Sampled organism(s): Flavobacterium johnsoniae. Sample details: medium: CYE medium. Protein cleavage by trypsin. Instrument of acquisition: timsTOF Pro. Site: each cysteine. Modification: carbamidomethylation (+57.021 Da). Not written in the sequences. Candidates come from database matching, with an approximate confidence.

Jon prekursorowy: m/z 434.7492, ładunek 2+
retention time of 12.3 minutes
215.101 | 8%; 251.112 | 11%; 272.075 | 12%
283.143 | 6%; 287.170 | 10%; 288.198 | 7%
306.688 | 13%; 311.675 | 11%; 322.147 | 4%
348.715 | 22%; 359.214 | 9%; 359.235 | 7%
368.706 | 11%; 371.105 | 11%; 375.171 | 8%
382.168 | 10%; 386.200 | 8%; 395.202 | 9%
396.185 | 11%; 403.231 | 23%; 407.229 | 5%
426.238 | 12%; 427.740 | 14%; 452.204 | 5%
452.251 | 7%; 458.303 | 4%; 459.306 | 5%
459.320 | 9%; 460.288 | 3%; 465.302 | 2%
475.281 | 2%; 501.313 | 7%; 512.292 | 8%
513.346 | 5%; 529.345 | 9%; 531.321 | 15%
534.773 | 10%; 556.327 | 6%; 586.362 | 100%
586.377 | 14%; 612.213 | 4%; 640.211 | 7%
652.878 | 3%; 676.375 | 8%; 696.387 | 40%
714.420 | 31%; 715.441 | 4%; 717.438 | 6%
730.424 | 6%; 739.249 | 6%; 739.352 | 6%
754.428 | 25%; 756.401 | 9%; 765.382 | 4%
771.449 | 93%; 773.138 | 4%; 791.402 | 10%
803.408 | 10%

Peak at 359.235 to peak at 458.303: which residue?
The residue mass of valine (V) is 99.068, which matches the gap of 99.068.

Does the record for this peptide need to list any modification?
No, none.

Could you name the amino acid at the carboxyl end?
Arginine (R)

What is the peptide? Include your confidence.
PGQGAVIAR
Posterior probability: 90%

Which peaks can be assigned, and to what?
m/z 283.143: b(3)
m/z 322.147: b(4)-18
m/z 359.235: y(3)
m/z 426.238: precursor-17^2
m/z 458.303: y(4)
m/z 529.345: y(5)
m/z 586.362: y(6)
m/z 676.375: b(8)-18
m/z 714.420: y(7)
m/z 754.428: y(8)-17
m/z 771.449: y(8)